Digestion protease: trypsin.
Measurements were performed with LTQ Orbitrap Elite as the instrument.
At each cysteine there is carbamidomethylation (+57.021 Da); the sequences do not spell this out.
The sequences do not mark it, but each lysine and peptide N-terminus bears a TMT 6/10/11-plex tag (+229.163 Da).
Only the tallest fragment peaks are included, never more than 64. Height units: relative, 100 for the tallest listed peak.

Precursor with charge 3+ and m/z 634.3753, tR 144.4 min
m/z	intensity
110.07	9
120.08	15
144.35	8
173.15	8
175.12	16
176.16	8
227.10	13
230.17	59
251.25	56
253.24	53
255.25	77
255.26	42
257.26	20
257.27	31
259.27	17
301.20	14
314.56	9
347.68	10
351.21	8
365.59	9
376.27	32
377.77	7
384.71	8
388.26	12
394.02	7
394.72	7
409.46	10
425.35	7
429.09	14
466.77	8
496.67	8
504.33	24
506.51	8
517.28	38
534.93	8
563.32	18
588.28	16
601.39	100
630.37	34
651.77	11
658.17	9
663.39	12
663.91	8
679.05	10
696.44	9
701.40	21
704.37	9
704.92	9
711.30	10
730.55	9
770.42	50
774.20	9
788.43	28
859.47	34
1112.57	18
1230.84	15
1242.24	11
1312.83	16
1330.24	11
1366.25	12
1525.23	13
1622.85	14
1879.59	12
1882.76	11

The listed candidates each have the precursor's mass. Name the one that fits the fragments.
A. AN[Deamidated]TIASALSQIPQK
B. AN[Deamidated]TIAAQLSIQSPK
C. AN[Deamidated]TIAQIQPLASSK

(A)

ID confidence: 95%
Fragment matches: 230.17 cleaved tag; 301.20 y_3++; 376.27 y_1+; 504.33 y_2+; 517.28 b_3+; 601.39 y_3+; 630.37 b_4+; 701.40 b_5+; 770.42 b_6-H2O+; 788.43 b_6+; 859.47 b_7+